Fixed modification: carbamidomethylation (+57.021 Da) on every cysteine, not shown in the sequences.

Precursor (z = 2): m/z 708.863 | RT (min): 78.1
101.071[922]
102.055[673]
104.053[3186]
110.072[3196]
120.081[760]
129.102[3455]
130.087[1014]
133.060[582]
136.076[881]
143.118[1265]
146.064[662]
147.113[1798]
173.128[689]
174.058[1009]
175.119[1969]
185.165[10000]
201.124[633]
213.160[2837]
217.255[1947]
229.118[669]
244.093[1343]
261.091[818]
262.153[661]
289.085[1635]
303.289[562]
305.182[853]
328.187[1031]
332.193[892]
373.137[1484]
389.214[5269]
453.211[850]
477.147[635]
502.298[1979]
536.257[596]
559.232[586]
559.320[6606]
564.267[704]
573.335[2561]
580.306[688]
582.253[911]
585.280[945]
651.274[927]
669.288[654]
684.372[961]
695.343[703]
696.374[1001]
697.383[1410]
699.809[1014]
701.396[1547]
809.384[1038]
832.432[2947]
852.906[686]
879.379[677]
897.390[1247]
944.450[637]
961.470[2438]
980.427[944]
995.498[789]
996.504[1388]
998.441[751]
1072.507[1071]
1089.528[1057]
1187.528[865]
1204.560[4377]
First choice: VIDQEMQAIGGQK (confidence 99%)
Mods: none
Formula: C59H101N17O21S
Monoisotopic mass: 1415.7079 Da
Explained intensity: 57%
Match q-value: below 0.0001
Protein: Probable proline--tRNA ligase, mitochondrial (PARS2, Q7L3T8)
Residues: 104-116
Precursor neutral mass: 1415.711 Da
Order not shown by the fragments: V1-I2, G11-Q12
Assigned peaks:
Q immonium 101.071
E immonium 102.055
M immonium 104.053
y1-H2O 129.102
y1-NH3 130.087
y1 147.113
a2 185.165
int(ID-CO) 201.124
b2 213.160
int(ID) 229.118
int(DQ) 244.093
int(EM) 261.091
b3 328.187
y3 332.193
int(DQE) 373.137
y4 389.214
y5 502.298
y6 573.335
y7-NH3 684.372
y7 701.396
y8 832.432
y9-NH3 944.450
y9 961.470
y10-NH3 1072.507
y10 1089.528
y11-NH3 1187.528
y11 1204.560

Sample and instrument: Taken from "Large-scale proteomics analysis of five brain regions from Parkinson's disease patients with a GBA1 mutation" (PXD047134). Sample from Homo sapiens. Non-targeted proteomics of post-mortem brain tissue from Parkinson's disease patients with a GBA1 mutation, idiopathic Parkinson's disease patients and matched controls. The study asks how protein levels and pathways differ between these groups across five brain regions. The sample: material: brain tissue; clinical group: control. Proteins were subjected to digestion with trypsin. Note that the data were acquired on Q Exactive HF with HCD fragmentation.